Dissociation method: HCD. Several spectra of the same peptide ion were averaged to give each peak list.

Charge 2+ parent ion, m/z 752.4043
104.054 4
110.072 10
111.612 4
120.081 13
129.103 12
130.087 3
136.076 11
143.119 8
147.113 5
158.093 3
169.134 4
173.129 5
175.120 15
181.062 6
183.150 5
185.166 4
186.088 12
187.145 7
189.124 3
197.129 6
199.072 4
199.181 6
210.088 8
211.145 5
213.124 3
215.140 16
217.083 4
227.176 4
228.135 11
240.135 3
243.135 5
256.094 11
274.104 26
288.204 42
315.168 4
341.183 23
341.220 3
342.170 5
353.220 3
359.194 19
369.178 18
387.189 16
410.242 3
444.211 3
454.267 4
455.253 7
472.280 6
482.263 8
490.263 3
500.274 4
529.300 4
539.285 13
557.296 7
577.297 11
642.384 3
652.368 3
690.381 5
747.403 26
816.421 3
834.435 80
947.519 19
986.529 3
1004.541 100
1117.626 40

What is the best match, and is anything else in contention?
1. ESGLLGISGLSSDLR - confident

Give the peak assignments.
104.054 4 none
110.072 10 none
111.612 4 none
120.081 13 none
129.103 12 none
130.087 3 none
136.076 11 none
143.119 8 none
147.113 5 none
158.093 3 y1-17
169.134 4 none
173.129 5 none
175.120 15 y1
181.062 6 none
183.150 5 none
185.166 4 none
186.088 12 none
187.145 7 none
189.124 3 none
197.129 6 none
199.072 4 b2-18
199.181 6 int LL-28
210.088 8 none
211.145 5 none
213.124 3 none
215.140 16 none
217.083 4 b2
227.176 4 int LL
228.135 11 none
240.135 3 none
243.135 5 none
256.094 11 b3-18
274.104 26 b3
288.204 42 y2
315.168 4 int GISG
341.183 23 none
341.220 3 int GLLG
342.170 5 none
353.220 3 none
359.194 19 a4
369.178 18 b4-18
387.189 16 b4
410.242 3 none
444.211 3 none
454.267 4 none
455.253 7 none
472.280 6 a5
482.263 8 b5-18
490.263 3 y4
500.274 4 b5
529.300 4 a6
539.285 13 b6-18
557.296 7 b6
577.297 11 y5
642.384 3 none
652.368 3 b7-18
690.381 5 y6
747.403 26 y7
816.421 3 y8-18
834.435 80 y8
947.519 19 y9
986.529 3 y10-18
1004.541 100 y10
1117.626 40 y11

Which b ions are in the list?
b2, b3, b4, b5 and b6.

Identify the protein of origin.
Propionate kinase (tdcD, P11868), residues 266 to 280.

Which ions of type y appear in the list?
y1, y2, y4, y5, y6, y7, y8, y9, y10 and y11.